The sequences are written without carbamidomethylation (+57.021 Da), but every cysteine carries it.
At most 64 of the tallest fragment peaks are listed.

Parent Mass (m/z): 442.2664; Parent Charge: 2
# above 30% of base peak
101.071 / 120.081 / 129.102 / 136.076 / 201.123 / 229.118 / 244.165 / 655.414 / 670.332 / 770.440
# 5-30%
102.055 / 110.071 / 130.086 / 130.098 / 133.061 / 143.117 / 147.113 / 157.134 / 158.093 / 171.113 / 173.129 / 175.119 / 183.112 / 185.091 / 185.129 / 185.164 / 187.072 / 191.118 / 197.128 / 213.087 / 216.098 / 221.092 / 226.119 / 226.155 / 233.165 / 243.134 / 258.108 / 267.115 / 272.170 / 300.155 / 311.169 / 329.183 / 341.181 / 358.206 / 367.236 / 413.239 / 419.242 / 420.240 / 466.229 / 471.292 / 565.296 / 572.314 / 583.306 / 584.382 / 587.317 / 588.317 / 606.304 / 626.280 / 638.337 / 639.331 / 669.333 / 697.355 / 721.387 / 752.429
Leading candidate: IDALLNPK (0.99)
Theoretical neutral mass: 882.5175 Da; Precursor mass error: +0.9 ppm; Intensity explained: 47%; Backbone bonds with an ion: 7 of 7; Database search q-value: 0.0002; Neutral mass: 882.518 Da; Order taken from the database: none
Annotation: 147.113 y1; 244.165 y2; 358.206 y3; 471.292 y4; 655.414 y6; 770.440 y7; 229.118 b2; 300.155 b3; 413.239 b4; 129.102 y1-H2O; 130.086 y1-NH3; 226.155 y2-H2O; 341.181 y3-NH3; 752.429 y7-H2O; 201.123 a2; 157.134 internal AL-CO; 185.129 internal AL; 187.072 internal DA

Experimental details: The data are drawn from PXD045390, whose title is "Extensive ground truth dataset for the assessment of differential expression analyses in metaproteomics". Digest: trypsin. Setup: Orbitrap Exploris 480, HCD.